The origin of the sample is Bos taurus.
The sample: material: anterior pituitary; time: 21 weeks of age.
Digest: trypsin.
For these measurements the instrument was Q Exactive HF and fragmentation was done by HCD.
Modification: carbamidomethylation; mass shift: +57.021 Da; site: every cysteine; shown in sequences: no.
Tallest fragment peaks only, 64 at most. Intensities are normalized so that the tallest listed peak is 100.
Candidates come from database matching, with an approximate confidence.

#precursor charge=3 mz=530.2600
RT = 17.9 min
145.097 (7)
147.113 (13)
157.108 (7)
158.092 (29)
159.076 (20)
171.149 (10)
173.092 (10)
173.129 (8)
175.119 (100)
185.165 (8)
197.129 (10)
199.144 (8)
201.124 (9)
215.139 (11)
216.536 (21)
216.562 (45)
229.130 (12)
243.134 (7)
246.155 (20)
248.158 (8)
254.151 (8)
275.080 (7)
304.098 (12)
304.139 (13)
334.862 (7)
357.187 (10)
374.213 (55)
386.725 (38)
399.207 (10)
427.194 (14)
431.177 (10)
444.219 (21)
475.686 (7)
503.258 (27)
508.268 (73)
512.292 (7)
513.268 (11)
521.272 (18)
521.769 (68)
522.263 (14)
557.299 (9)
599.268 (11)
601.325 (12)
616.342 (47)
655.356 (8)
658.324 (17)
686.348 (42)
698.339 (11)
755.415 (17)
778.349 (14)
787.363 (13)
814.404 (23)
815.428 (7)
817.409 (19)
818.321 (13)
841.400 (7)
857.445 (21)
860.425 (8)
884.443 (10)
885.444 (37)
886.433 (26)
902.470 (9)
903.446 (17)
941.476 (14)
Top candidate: NRCPAVLTYDHSR
Reliability: 0.90
Other contenders: nothing close
Modifications: only the fixed ones
Molecular formula: C66H105N23O21S
Theoretical neutral mass: 1587.7576 Da
Precursor error: +0.4 ppm
Cleavages seen: 6 of 12
From protein: Protein tyrosine phosphatase receptor type N2 (PTPRN2, F1MDF8)
Observed mass: 1587.758 Da
Residues the ladder does not order: N1-C3, P4-A5, T8-D10, H11-S12
Fragment assignments: y1-H2O+ at 157.108, y1-NH3+ at 158.092, y1+ at 175.119, y3+ at 399.207, b3+ at 431.177, y9-H2O++ at 522.263, b5+ at 599.268, b6+ at 698.339, y6+ at 778.349